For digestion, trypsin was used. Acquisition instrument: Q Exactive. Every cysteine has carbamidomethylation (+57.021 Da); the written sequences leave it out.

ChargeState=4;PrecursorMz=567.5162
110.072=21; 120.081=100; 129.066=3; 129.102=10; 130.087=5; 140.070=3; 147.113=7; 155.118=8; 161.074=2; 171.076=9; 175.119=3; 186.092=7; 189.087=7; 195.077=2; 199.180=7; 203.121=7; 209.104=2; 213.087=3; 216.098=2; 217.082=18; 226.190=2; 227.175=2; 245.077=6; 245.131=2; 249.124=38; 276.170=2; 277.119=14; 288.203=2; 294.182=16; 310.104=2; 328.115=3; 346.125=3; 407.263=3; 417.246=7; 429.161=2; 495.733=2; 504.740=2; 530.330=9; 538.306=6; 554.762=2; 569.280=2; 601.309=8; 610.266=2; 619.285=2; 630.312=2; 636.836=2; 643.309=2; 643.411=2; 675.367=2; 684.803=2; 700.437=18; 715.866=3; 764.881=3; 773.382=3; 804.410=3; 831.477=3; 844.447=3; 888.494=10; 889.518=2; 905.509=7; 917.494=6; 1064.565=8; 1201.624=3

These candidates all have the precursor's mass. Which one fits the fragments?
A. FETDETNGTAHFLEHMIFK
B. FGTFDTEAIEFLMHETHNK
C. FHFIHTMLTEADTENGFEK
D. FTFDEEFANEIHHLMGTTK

A; FETDETNGTAHFLEHMIFK. Matched b and y fragment ions: 13 for A, 2 for B, 1 for C and 2 for D.

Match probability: 99%
Ion assignments:
| m/z | ion |
|---|---|
| 120.08 | Imm-F |
| 249.12 | a2 |
| 110.07 | Imm-H |
| 217.08 | int. TD |
| 294.18 | y2 |
| 277.12 | b2 |
| 129.10 | y1-18 |
| 601.31 | y9^2+ |
| 1064.57 | y8 |
| 147.11 | y1 |
| 189.09 | int. TD-28 |
| 538.31 | y4 |
| 245.08 | int. DE |
| 917.49 | y7 |
| 130.09 | y1-17 |
| 715.87 | y12^2+ |
| 346.13 | int. ETD |
| 407.26 | y3 |
| 328.12 | int. ETD-18 |
| 804.41 | y6 |
| 1201.62 | y9 |
| 276.17 | y2-18 |
| 209.10 | int. AH |
| 245.13 | int. MI |
| 636.84 | y10^2+ |
| 675.37 | y5 |
| 216.10 | int. TN |